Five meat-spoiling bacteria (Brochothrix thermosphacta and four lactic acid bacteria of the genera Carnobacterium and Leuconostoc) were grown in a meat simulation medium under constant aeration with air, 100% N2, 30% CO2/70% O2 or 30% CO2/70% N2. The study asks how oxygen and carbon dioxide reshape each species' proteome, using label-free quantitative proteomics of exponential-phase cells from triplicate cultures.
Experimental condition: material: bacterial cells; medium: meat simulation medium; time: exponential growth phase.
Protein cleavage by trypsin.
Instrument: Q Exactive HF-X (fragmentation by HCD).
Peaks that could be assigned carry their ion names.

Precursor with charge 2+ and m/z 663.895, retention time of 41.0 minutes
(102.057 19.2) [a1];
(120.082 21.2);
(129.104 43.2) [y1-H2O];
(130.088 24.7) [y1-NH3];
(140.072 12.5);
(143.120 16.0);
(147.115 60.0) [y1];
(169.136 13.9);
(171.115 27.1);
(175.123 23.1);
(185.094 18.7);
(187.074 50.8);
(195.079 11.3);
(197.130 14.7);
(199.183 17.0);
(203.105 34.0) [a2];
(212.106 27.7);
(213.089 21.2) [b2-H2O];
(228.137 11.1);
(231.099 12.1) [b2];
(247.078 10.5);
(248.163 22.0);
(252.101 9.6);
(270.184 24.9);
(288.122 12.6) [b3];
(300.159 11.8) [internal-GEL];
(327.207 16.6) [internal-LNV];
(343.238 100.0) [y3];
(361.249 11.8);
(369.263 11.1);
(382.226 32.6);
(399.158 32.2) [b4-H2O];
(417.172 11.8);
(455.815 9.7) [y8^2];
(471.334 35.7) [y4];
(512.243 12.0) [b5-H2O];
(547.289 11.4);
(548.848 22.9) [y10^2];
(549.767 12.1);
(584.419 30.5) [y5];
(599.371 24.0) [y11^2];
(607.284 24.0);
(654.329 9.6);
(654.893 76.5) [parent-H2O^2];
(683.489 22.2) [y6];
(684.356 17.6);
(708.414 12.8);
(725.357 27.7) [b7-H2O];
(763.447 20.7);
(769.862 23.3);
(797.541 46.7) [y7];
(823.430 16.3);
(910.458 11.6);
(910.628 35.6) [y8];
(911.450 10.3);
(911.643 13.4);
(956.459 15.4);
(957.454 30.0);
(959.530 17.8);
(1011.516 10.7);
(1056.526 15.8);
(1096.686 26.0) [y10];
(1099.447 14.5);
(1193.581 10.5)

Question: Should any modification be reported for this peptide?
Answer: No, nothing to report.

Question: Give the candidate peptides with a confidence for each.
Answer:
1. ETGELNVLKPVK, 0.99

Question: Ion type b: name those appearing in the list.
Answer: b2 and b3.

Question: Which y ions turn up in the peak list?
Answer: y1, y3, y4, y5, y6, y7, y8, y10 and y11.